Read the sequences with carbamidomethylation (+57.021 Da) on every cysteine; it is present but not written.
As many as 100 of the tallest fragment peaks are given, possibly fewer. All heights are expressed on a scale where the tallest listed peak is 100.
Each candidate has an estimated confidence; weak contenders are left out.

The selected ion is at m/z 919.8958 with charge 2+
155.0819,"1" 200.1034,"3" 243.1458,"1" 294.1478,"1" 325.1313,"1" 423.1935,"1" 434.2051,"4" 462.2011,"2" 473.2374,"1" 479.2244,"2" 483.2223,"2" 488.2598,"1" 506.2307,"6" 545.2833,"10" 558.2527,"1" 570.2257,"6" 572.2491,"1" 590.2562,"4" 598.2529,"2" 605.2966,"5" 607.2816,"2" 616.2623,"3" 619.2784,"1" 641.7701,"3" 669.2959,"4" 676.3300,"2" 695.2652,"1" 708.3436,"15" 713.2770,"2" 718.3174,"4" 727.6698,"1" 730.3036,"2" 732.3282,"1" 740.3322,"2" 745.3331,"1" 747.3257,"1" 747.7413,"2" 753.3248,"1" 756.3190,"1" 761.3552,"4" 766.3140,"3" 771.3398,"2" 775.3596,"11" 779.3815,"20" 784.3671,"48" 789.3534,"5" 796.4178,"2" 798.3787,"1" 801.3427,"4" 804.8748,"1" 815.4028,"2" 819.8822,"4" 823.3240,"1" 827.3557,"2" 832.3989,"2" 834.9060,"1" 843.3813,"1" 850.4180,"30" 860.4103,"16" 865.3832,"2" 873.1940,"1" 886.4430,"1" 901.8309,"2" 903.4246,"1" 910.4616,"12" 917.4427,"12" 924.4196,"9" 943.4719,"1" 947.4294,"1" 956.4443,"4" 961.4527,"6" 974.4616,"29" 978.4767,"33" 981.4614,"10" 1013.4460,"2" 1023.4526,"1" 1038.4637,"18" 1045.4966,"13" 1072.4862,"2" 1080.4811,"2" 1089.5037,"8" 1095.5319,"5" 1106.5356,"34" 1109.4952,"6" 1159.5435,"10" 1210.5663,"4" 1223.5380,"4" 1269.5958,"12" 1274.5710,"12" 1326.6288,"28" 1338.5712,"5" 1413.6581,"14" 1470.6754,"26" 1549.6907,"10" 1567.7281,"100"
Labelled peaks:
y2: 294.1478
y3: 423.1935
b6-H2O: 483.2223
y4-CH4SO: 506.2307
y4: 570.2257
b7-H2O: 598.2529
y5-CH4SO: 605.2966
b7: 616.2623
y5: 669.2959
b8-NH3: 713.2770
b8: 730.3036
y6: 740.3322
y16-H2O 2+: 789.3534
b9: 801.3427
y7: 827.3557
y9-CH4SO: 917.4427
y8: 924.4196
y10-CH4SO: 974.4616
y10: 1038.4637
y11-CH4SO: 1045.4966
y11: 1109.4952
y12-CH4SO: 1159.5435
y12: 1223.5380
b15: 1269.5958
y13-CH4SO: 1274.5710
y13: 1338.5712
Likeliest peptide: AGDGSLDNAGGPSAVM[+15.9949]EM[+15.9949]K (90%)
Calculated monoisotopic mass: 1837.7822 Da; Error: -2.8 ppm; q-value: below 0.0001; Measured neutral mass: 1837.777 Da

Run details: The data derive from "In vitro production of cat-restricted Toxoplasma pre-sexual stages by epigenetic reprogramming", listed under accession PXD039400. Species listed for the study: Homo sapiens and Toxoplasma gondii RH. Sample conditions: strain: RH AP2XII-1 mAID / AP2XI-2 mAID; material: infected human foreskin fibroblast cells; genotype: AP2XII-1 and AP2XI-2 conditional double knockdown (auxin-inducible degron); treatment: indole-3-acetic acid (AP2 depletion); time: 48 h; medium: DMEM with 10% fetal bovine serum. The proteins underwent trypsin digestion. Acquisition was done on Q Exactive HF.